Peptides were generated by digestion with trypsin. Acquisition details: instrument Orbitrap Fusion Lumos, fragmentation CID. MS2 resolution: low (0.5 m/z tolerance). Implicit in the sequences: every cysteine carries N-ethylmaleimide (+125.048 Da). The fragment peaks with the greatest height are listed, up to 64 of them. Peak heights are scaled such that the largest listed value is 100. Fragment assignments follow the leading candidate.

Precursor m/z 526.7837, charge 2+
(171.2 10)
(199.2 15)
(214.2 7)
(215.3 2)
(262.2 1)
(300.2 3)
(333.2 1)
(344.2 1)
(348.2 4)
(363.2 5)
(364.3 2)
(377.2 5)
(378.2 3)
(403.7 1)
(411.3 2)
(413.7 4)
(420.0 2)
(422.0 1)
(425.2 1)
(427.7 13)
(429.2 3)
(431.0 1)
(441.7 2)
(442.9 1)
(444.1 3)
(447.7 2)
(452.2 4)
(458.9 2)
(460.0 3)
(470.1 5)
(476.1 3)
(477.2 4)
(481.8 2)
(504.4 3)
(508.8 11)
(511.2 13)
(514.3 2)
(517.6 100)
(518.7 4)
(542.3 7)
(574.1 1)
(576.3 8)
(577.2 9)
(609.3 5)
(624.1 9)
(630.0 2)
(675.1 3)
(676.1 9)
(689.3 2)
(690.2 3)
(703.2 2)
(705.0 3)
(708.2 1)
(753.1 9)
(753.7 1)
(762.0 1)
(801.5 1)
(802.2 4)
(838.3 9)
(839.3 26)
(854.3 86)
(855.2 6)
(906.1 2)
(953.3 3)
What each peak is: {"y4": 348.2, "y5 +Y": 511.2, "y6 +I": 624.1, "y7 +E": 753.1, "y7++": 377.2, "y8 +T": 854.3, "y8++": 427.7, "y9 +V": 953.3, "y9++": 477.2, "b2 +VV": 199.2, "b3 +T": 300.2, "b4 +E": 429.2, "b5 +I": 542.3, "a2": 171.2, "parent-H2O++": 517.6, "y8 iso1": 855.2}
Sequence: VVTEIYGGSK - confident, 99%
PTMs: none; Calculated monoisotopic mass: 1051.5550 Da; Explained intensity: 62%; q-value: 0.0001; Residues whose order the peaks leave open: G7-K10